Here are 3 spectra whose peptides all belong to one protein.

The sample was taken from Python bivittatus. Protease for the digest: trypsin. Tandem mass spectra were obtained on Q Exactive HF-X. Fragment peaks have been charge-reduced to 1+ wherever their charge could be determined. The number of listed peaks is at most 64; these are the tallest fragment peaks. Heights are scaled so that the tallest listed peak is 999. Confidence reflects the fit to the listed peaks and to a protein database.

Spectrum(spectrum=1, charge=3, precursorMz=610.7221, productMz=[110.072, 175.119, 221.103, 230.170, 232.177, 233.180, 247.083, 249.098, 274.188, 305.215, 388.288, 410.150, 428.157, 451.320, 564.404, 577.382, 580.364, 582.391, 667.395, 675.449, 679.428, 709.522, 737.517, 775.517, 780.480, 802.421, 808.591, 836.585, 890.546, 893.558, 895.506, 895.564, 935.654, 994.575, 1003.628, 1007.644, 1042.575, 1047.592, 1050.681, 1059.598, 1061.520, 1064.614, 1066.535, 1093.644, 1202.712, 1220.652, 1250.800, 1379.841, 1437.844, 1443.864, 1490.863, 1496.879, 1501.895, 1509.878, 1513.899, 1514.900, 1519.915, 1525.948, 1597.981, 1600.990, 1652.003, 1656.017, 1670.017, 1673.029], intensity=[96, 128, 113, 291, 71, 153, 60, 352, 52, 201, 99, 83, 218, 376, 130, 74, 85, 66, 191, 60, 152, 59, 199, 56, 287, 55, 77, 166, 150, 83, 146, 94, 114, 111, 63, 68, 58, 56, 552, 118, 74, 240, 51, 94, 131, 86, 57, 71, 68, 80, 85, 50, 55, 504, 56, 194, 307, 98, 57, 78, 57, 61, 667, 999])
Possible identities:
- [+304.2071]-VK[+304.2071]VDLSEK[+304.2071], good
- [+304.2071]-K[+304.2071]VVDLSEK[+304.2071], speculative
Ions assigned, taking the likeliest candidate:
| m/z | ion |
|---|---|
| 305.215 | cleaved tag |
| 451.320 | y1 |
| 580.364 | y2 |
| 582.391 | b5^2 |
| 667.395 | y3 |
| 780.480 | y4 |
| 808.591 | a2 |
| 836.585 | b2 |
| 895.506 | y5 |
| 935.654 | b3 |
| 994.575 | y6 |
| 1050.681 | b4 |
| 1250.800 | b6 |
| 1379.841 | b7 |

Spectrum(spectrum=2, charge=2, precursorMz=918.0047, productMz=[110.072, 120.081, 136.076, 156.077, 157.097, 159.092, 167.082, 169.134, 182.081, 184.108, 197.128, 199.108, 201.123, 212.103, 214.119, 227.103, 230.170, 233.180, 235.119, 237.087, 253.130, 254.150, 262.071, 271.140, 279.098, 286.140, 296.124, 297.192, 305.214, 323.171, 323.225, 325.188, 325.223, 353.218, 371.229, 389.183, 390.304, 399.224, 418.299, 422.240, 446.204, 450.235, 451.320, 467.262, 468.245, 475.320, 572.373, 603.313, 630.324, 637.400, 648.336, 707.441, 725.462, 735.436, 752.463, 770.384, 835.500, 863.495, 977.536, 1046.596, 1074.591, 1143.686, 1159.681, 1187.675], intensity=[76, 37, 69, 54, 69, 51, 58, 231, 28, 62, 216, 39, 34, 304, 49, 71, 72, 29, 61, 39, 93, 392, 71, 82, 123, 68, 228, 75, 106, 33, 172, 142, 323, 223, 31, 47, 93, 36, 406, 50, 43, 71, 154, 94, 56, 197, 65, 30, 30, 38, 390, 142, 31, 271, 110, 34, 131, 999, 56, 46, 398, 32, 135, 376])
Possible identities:
- [+304.2071]-IGPYQPNIPVGVNY, firm
Ions assigned:
| m/z | ion |
|---|---|
| 136.076 | immonium Y |
| 157.097 | int. VG |
| 169.134 | int. PV-28 |
| 182.081 | y1 |
| 184.108 | int. PN-28 |
| 197.128 | int. PV |
| 212.103 | int. PN |
| 214.119 | int. VN |
| 254.150 | int. PVG |
| 271.140 | int. GVN |
| 279.098 | y2-17 |
| 296.124 | y2 |
| 305.214 | cleaved tag |
| 325.188 | int. PNI |
| 353.218 | int. PVGV |
| 389.183 | int. PYQ |
| 390.304 | a1 |
| 418.299 | b1 |
| 422.240 | int. PNIP |
| 446.204 | int. GPYQ |
| 467.262 | int. PVGVN |
| 475.320 | b2 |
| 572.373 | b3 |
| 648.336 | y6 |
| 707.441 | a4 |
| 735.436 | b4 |
| 835.500 | a5 |
| 863.495 | b5 |
| 1046.596 | a7 |
| 1074.591 | b7 |
| 1159.681 | a8 |
| 1187.675 | b8 |

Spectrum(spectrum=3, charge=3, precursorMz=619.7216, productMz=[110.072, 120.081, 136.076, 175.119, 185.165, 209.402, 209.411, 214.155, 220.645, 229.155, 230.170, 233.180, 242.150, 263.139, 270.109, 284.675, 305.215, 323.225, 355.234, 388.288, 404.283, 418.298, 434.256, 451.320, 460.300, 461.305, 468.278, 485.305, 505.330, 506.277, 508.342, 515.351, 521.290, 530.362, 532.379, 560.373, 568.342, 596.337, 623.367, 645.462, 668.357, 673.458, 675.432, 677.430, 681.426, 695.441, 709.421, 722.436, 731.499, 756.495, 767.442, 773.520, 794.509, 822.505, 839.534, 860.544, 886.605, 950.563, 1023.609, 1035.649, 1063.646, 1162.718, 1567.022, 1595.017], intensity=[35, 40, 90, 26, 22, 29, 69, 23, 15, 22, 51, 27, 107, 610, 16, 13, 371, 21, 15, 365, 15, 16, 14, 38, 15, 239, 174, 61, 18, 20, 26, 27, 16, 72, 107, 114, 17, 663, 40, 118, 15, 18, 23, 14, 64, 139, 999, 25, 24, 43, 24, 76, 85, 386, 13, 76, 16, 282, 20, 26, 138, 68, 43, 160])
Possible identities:
- [+304.2071]-YQLLQLVK[+304.2071]PF, firm
Ions assigned:
| m/z | ion |
|---|---|
| 120.081 | immonium F |
| 136.076 | immonium Y |
| 214.155 | int. QL-28 |
| 242.150 | int. QL |
| 263.139 | y2 |
| 305.215 | cleaved tag |
| 355.234 | int. QLL |
| 468.278 | b1 |
| 530.362 | int. K[+304.2071]P |
| 532.379 | int. VK[+304.2071] |
| 568.342 | a2 |
| 596.337 | b2 |
| 645.462 | int. LVK[+304.2071] |
| 677.430 | y3-18 |
| 681.426 | a3 |
| 695.441 | y3 |
| 709.421 | b3 |
| 773.520 | int. QLVK[+304.2071] |
| 794.509 | y4 |
| 822.505 | b4 |
| 950.563 | b5 |
| 1035.649 | y6 |
| 1063.646 | b6 |
| 1162.718 | b7 |
| 1567.022 | a8 |
| 1595.017 | b8 |

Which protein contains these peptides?
Matrin-3 (MATR3, A0A9F2QXG2).

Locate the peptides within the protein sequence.
YQLLQLVKPF (404-413), VKVDLSEK (556-563), IGPYQPNIPVGVNY (817-830).

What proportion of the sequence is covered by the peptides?
That is 32 of 883 residues, so 4%.